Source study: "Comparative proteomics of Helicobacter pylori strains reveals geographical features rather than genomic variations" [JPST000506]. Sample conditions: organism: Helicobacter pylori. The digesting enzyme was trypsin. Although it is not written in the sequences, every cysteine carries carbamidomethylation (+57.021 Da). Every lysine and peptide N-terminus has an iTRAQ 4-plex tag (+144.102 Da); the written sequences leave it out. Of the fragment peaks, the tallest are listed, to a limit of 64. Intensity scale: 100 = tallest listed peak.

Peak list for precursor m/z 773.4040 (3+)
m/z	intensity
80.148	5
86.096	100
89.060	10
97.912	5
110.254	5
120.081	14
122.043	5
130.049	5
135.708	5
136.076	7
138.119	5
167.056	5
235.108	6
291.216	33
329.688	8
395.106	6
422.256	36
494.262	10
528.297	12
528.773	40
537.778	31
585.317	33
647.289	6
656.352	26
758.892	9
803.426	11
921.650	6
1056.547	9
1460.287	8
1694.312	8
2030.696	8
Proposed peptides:
- RLEDLSESIVNDFAYMK [0.99]
Molecular formula: C97[13C]6H164N24[15N]2O32S; Precursor mass error: +1.5 ppm; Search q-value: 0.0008; Measured neutral mass: 2317.190 Da
Interpreted peaks: 291.22 is y(1) +K | 422.26 is y(2) +M | 585.32 is y(3) +Y | 656.35 is y(4) +A | 803.43 is y(5) +F | 329.69 is b(4)^2 | 494.26 is b(7)^2 +LSE | 537.78 is b(8)^2 +S | 1056.55 is b(8)-H2O | 528.77 is b(8)-H2O^2 | 235.11 is internal AY | 86.10 is immonium L/I | 120.08 is immonium F | 136.08 is immonium Y